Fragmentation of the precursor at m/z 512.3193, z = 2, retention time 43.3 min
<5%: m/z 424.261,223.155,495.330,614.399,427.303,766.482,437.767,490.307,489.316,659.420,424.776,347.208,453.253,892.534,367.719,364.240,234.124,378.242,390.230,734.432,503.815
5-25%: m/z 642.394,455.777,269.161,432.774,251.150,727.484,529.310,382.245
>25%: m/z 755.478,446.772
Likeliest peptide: TRSAIILHL
Confidence: confident
Not ruled out: n/a
Modified residues: none
Formula: C46H82N14O12
Theoretical neutral mass: 1022.6237 Da
Precursor error: +0.4 ppm
Intensity explained: 79%
Backbone bonds with an ion: 5 of 8
Protein: Serine/threonine-protein kinase PLK1 (PLK1, P53350)
Residues: 517-525
Neutral mass: 1022.624 Da
Peak annotations: [(251.150, "y2-H2O"), (269.161, "y2"), (378.242, "b7^2"), (382.245, "y3"), (437.767, "b8-H2O^2"), (446.772, "b8^2"), (495.330, "y4"), (529.310, "b5"), (614.399, "a6"), (642.394, "b6"), (727.484, "a7"), (755.478, "b7"), (766.482, "y7"), (892.534, "b8")]

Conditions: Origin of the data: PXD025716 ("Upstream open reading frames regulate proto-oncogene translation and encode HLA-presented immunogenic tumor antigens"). Organism: Homo sapiens. Sample conditions: material: CD34-enriched hematopoietic progenitor cells from mobilized blood; clinical group: benign (no hematological malignancy); extract: HLA class I peptides (W6/32 immunoaffinity); method: nano-LC-MS/MS, Orbitrap Fusion Lumos, CID, positive. Protease: none. Fragmentation used: CID.